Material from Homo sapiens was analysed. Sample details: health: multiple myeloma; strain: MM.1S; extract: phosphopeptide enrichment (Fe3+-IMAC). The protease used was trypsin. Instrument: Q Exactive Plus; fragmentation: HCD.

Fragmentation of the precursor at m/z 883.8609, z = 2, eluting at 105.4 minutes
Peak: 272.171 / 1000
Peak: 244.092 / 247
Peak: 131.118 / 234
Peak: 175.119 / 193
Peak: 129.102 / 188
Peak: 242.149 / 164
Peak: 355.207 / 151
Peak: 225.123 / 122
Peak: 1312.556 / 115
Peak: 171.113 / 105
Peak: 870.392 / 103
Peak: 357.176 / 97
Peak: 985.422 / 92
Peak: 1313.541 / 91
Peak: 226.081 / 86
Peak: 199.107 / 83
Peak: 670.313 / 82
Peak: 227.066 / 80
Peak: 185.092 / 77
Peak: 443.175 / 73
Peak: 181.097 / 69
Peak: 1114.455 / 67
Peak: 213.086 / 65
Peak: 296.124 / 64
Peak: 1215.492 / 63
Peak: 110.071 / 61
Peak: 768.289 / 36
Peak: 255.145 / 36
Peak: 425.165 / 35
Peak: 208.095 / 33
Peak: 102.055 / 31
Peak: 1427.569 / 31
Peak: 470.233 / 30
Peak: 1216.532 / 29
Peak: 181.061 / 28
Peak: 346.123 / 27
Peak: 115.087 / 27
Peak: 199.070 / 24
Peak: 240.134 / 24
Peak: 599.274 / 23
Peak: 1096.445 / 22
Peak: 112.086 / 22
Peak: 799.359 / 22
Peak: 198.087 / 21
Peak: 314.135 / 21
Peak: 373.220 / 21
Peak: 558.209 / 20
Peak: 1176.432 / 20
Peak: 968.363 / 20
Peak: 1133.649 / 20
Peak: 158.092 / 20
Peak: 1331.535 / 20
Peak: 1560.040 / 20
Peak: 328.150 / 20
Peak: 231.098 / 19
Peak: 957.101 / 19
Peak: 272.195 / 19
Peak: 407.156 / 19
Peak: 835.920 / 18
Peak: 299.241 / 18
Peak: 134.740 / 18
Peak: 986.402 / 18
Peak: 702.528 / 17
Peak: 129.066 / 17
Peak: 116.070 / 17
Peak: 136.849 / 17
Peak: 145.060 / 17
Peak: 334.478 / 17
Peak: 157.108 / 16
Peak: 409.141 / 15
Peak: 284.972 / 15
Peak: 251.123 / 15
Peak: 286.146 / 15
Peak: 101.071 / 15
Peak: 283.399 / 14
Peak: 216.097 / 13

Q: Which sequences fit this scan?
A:
1) IQDPTEDAEAEDT(+79.97)PR (confidence 0.99)

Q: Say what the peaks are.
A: 272.171 is y2, 244.092 is internal QD, 175.119 is y1, 242.149 is b2, 355.207 is y3-H3PO4, 225.123 is b2-NH3, 1312.556 is y12-H3PO4, 171.113 is internal PT-CO, 357.176 is b3, 985.422 is y9-H3PO4, 199.107 is internal PT, 670.313 is y6-H3PO4, 185.092 is internal DP-CO, 443.175 is internal DPTE, 181.097 is internal PT-H2O, 1114.455 is y10-H3PO4, 213.086 is internal DP, 296.124 is internal DPT-H2O, 768.289 is y6, 255.145 is y2-NH3, 102.055 is immonium E, 470.233 is y4-H3PO4, 346.123 is internal TED, 599.274 is y5-H3PO4, 112.086 is immonium R-NH3, 314.135 is internal DPT, 968.363 is y8, 158.092 is y1-NH3, 328.150 is internal PTE, 231.098 is internal TE, 157.108 is y1-H2O, 101.071 is immonium Q, 216.097 is internal QD-CO

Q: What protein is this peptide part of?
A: Histone-lysine N-methyltransferase NSD2 (NSD2, O96028), residues 532 to 546.

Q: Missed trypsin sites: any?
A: No missed cleavages.

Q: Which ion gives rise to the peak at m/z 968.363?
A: Peak at m/z 968.363, assigned y8: the last 8 residues (AEAEDTPR), charge 1+.

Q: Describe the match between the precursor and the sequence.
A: The expected m/z is 883.8595, making the error +1.6 ppm.